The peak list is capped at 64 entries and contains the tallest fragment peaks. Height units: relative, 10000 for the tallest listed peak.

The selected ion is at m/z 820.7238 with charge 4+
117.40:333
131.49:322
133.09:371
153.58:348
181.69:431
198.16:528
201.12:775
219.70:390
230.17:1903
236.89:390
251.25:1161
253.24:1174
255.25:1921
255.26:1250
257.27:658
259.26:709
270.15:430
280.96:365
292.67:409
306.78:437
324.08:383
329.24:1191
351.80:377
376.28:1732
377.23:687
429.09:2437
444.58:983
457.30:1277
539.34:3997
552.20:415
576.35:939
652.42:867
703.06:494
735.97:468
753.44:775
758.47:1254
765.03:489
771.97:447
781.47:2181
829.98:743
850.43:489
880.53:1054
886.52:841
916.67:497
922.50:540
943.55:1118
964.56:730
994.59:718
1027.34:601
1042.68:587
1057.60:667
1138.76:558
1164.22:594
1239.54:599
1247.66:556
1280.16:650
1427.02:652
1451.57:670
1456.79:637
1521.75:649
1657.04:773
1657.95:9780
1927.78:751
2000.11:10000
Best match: [+229.1629]-VQPQAVAARPPVVDINDLSSLVEIYK[+229.1629]
Posterior probability: 0.90
Chemical formula: C143[13C]8H249N35[15N]2O43; Monoisotopic mass: 3278.8644 Da; Order not shown by the fragments: P3-A5, V6-A8, R9-V13, I15-D17, L18-L21
Assignments:
ion	m/z
internal LS	201.12
cleaved tag	230.17
b1	329.24
y1	376.28
b2	457.30
y2	539.34
y3	652.42
b5	753.44
b13(2+)	771.97
y4	781.47
y5	880.53
b8	994.59
b14	1657.95
b17	2000.11

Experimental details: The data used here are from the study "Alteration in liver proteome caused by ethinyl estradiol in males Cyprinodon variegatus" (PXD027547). The sample material stems from Cyprinodon variegatus. Conditions of this sample: run type: fraction series; material: liver; sex: male; TMT mix: 5 ethinyl estradiol 100 ng/L pools and 5 solvent control (DMSO) pools; time: 7 days exposure. Digestion of the proteins employed trypsin. Spectra were acquired on LTQ Orbitrap Elite.